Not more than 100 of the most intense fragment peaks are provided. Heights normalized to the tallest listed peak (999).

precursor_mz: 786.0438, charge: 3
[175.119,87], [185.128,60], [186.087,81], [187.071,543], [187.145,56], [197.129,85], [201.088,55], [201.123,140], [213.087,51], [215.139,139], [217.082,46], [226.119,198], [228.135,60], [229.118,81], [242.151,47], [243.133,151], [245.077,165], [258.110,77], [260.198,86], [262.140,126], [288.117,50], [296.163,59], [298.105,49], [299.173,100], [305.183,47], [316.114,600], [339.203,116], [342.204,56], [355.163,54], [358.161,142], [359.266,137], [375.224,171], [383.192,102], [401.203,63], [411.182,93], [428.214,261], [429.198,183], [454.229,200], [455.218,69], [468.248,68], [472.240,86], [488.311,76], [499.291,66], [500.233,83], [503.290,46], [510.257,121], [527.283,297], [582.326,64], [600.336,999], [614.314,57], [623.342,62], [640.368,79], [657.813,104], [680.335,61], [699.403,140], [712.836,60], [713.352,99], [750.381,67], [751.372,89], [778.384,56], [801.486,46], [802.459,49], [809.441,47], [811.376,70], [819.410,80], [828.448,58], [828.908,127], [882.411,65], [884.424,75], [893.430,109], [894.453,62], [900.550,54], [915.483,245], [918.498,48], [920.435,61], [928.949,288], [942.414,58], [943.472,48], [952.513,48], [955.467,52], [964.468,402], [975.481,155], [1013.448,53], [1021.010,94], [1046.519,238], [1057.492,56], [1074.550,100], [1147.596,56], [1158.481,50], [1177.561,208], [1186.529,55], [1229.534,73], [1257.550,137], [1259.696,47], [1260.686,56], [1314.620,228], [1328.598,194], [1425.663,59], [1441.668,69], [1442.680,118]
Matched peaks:
- 185.128: internal-LA
- 187.071: b2
- 187.145: internal-TI-CO
- 197.129: internal-VP
- 201.088: internal-AE
- 201.123: internal-EV-CO
- 215.139: internal-TI
- 217.082: internal-SE
- 226.119: internal-PQ
- 229.118: internal-EV
- 242.151: internal-IQ
- 243.133: internal-EL
- 245.077: internal-DE
- 262.140: y2
- 288.117: a3
- 298.105: b3-H2O
- 316.114: b3
- 339.203: internal-PQL
- 358.161: internal-DEL
- 375.224: y3
- 401.203: a4
- 429.198: b4
- 454.229: internal-EVPQ
- 472.240: a5
- 500.233: b5
- 582.326: y5-H2O
- 600.336: y5
- 657.813: y11++
- 699.403: y6
- 712.836: y12-H2O++
- 778.384: y13++
- 828.448: y7
- 828.908: y14++
- 884.424: y15-H2O++
- 893.430: y15++
- 915.483: y8
- 920.435: y16-NH3++
- 928.949: y16++
- 955.467: y17-H2O++
- 964.468: y17++
- 1021.010: y18++
- 1046.519: y9
- 1177.561: y10
- 1314.620: y11
- 1425.663: y12-NH3
- 1442.680: y12
Candidate: ADELAAETIQHMMSEVPQLDK
Assignment confidence: very strong
PTMs: none | Molecular formula: C99H162N26O36S2 | Calculated monoisotopic mass: 2355.1086 Da | Matched intensity: 63% | Backbone bonds with an ion: 17 of 20

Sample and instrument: Taxonomy: Maribacter sp. MAR_2009_72. The sample: strain: MAR_2009_72 (DSM 29384); material: cells; medium: HaHa_100V with 0.3 g/L casamino acids; treatment: galactose; dose: 2 g/L; time: harvest at OD600 0.25. Digested with trypsin. The instrument was Q Exactive HF, and the fragmentation method was HCD.